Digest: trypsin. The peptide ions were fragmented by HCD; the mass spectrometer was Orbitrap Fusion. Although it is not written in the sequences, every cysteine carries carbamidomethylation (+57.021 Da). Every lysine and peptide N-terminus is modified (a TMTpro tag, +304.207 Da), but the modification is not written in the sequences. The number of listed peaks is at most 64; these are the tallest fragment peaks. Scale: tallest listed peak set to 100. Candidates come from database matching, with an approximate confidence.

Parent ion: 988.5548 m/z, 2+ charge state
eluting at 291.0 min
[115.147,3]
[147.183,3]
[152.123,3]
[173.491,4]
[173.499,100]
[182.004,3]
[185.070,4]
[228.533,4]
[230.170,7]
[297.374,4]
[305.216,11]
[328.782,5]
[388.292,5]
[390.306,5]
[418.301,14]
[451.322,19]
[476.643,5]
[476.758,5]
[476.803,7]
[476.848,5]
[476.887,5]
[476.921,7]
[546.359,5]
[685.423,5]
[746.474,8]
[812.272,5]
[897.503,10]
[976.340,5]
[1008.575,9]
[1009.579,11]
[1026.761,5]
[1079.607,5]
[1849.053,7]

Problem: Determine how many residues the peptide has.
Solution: Number of residues: 12.

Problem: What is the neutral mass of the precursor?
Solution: 1975.095 Da, the result of (m/z minus 1.00728) times 2.

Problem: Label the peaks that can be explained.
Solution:
| m/z | ion |
|---|---|
| 451.322 | y1 +K |
| 685.423 | y3 +FS |
| 897.503 | y5 +PD |
| 418.301 | b1 +L |
| 546.359 | b2 +Q |
| 746.474 | b4 +SL |
| 1008.575 | b6 +FD |
| 1079.607 | b7 +A |
| 390.306 | a1 |
| 305.216 | tag ion |
| 1009.579 | b6 13C |

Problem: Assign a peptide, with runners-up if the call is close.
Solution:
1. LQSLFDAPDFSK (0.99)

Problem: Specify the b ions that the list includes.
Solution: b1, b2, b4, b6 and b7.